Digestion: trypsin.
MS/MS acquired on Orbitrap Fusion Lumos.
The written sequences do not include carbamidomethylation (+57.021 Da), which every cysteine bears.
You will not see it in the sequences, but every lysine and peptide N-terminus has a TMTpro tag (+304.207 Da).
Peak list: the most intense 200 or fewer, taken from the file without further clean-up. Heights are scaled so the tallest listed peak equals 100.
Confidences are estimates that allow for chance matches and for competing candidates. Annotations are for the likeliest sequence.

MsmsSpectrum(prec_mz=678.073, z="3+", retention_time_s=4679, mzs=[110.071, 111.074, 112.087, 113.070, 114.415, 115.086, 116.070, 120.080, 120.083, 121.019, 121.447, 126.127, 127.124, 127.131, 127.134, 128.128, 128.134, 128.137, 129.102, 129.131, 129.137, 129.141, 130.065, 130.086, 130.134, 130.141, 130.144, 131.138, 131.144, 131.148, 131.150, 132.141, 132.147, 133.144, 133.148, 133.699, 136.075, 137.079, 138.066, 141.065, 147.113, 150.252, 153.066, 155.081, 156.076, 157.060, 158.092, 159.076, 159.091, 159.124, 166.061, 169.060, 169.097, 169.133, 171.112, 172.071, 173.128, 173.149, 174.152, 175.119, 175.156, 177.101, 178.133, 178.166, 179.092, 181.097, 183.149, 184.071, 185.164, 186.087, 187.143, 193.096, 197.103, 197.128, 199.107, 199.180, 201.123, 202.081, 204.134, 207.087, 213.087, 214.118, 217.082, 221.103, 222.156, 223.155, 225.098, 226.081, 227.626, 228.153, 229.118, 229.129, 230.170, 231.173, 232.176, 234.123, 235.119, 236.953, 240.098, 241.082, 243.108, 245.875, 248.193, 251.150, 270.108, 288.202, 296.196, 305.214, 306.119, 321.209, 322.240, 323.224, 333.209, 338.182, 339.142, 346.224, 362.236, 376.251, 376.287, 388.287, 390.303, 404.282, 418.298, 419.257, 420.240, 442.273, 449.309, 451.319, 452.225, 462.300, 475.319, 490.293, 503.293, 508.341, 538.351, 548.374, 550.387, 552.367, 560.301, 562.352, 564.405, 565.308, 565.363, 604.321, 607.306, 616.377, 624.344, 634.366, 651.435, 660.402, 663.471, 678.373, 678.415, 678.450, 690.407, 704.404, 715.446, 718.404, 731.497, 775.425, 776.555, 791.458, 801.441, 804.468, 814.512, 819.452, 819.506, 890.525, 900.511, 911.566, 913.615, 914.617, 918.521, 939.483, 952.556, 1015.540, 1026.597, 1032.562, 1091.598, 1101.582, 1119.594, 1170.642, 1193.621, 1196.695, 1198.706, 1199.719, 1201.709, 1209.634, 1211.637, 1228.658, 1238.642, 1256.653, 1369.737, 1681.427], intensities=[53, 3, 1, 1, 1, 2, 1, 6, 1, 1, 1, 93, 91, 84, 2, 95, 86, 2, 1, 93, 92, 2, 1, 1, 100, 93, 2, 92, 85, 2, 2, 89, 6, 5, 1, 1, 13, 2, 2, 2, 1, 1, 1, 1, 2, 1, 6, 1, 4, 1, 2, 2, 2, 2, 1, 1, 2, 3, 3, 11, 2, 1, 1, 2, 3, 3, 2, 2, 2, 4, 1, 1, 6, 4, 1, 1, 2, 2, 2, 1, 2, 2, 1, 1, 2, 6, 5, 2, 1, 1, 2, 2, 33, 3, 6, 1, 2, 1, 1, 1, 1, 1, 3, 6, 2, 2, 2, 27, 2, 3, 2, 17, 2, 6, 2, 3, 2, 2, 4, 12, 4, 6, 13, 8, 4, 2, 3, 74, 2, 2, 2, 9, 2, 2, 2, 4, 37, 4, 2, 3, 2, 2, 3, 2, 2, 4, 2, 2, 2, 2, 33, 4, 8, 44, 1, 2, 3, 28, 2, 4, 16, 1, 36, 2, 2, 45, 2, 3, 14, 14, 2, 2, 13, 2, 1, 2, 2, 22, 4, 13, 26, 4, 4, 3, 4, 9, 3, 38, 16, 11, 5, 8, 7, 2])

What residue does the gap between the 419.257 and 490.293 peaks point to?
The match is alanine (A): gap 71.036, residue mass 71.037.

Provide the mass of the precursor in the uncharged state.
Take the m/z, subtract 1.00728, multiply what remains by 3, and you get 2031.197 Da.

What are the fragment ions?
immonium H (110.071), immonium H M+1 (111.074), tag reporter (126.127), tag reporter (127.124), tag reporter (127.131), tag reporter (127.134), tag reporter (128.128), tag reporter (128.134), tag reporter (128.137), tag reporter (129.131), tag reporter (129.137), tag reporter (129.141), tag reporter (130.134), tag reporter (130.141), tag reporter (130.144), tag reporter (131.138), tag reporter (131.144), tag reporter (131.148), tag reporter (131.150), tag reporter (132.141), tag reporter (132.147), tag reporter (133.144), tag reporter (133.148), int. TV-CO (173.128), int. NS-H2O (184.071), int. SH-CO (197.103), int. TV (201.123), int. NS (202.081), int. SH-H2O (207.087), int. VN (214.118), int. HL-CO (223.155), int. SH (225.098), int. DL (229.118), int. HL (251.150), tag ion (305.214), int. SHL (338.182), int. NSH (339.142), b1 (419.257), y1 (451.319), int. NSHL (452.225), a2 (462.300), b2 (490.293), y2 (550.387), y3 (663.471), a4 (690.407), b4 (718.404), y4 (776.555), a5 (791.458), b5-H2O (801.441), b5 (819.452), a6 (890.525), b6-H2O (900.511), y5 (913.615), y5 M+1 (914.617), b6 (918.521), b7-NH3 (1015.540), b7 (1032.562), a8 (1091.598), b8-H2O (1101.582), b8 (1119.594), a9 (1228.658), b9-H2O (1238.642), b9 (1256.653), b10 (1369.737)

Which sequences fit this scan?
NADLTVNSHLIVK - very high, 99%

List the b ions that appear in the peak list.
b1, b2, b4, b5, b6, b7, b8, b9 and b10.

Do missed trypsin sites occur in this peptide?
No missed sites.

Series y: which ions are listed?
y1, y2, y3, y4 and y5.

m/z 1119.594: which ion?
m/z 1119.594: b8, the first 8 residues (NADLTVNS), charge 1+.